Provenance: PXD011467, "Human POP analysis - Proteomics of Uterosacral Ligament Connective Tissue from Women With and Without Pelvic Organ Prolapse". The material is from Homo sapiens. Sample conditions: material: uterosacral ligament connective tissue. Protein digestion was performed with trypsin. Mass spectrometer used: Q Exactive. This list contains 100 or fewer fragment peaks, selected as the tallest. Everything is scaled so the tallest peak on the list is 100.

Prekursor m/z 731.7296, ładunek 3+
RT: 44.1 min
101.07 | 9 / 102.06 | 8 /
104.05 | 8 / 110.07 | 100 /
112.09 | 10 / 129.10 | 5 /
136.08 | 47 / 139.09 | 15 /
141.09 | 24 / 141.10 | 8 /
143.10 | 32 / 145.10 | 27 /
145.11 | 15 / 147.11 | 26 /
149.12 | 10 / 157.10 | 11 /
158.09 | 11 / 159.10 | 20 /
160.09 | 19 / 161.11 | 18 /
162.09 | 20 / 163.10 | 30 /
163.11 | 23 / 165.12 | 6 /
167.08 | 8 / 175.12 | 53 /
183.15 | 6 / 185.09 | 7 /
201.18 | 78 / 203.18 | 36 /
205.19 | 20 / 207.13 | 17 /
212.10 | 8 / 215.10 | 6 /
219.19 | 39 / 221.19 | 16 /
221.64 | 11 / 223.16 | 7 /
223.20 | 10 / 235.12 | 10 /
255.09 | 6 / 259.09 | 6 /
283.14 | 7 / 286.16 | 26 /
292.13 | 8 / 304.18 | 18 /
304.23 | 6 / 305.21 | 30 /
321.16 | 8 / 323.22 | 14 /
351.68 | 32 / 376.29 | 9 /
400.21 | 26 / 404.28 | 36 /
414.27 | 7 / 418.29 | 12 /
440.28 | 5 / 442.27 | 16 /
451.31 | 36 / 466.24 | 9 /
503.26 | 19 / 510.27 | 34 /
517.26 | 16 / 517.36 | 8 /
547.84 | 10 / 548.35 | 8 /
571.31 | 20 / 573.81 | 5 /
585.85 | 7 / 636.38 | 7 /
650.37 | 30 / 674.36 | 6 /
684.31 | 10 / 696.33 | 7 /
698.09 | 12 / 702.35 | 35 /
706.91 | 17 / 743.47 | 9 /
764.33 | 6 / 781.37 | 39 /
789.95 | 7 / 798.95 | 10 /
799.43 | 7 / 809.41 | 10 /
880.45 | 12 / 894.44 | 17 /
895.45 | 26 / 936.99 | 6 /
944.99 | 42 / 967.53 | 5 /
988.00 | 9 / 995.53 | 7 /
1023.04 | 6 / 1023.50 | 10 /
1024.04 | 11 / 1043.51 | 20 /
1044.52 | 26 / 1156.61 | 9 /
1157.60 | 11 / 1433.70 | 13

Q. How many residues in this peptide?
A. 16 residues.

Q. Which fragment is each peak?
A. y1 at 175.12, y3 at 466.24, y5 at 684.31, y6 at 781.37, y8 at 1023.50, y12 at 1433.70, y15++ at 895.45, b1 at 404.28, b8++ at 585.85, b9++ at 650.37, b10++ at 706.91, b12++ at 798.95, y1-NH3 at 158.09, y6-NH3 at 764.33, b4-NH3 at 743.47, b12-H2O++ at 789.95, a1 at 376.29, internal PNA at 283.14, Q immonium at 101.07, E immonium at 102.06, M immonium at 104.05, R-NH3 immonium at 112.09, Y immonium at 136.08

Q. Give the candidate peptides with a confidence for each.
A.
1. [iTRAQ8plex]-VLSRPNAQELPSMYQR [0.99]